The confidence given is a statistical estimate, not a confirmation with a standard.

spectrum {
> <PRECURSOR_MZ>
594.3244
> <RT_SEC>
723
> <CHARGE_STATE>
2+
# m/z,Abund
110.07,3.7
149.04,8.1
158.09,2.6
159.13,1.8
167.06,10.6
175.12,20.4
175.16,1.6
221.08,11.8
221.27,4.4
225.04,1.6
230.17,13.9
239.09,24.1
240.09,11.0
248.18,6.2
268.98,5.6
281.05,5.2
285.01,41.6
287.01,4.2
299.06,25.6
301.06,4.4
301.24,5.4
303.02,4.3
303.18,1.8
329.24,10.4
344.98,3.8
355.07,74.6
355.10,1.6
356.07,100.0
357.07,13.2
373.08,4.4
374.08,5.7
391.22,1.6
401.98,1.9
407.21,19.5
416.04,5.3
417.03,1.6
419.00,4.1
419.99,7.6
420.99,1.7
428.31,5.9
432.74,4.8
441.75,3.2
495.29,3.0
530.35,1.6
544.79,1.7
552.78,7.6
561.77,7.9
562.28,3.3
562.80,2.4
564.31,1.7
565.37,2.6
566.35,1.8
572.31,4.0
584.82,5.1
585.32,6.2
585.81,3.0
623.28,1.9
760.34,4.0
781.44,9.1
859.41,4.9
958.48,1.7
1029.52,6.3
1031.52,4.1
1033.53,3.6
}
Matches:
1) [+229.1629]-VVHTDTMR (prob. 99%)
PTMs: a TMT 6/10/11-plex tag on the N-terminus; Elemental formula: C47[13C]4H87N14[15N]O15S; Mass error: +0.9 ppm; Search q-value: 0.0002; Residues whose order the peaks leave open: T4-D5
Interpreted peaks:
y1 175.12
y3 407.21
y5 623.28
y6 760.34
y7 859.41
b1 329.24
b2 428.31
b3 565.37
b5 781.44
b5 2+ 391.22
b6 2+ 441.75
y1-NH3 158.09
b6-H2O 2+ 432.74
a1 301.24
p-H2O 2+ 585.32
p-NH3 2+ 585.81
imm H 110.07
tag ion 230.17

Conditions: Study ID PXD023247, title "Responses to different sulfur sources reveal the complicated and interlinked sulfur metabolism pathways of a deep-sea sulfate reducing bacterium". Taxon: Oceanidesulfovibrio marinus. The sample: run type: fraction series; strain: CS1; material: cells. The proteins underwent trypsin digestion. The mass spectrometer used was Q Exactive Plus, with HCD as the fragmentation method.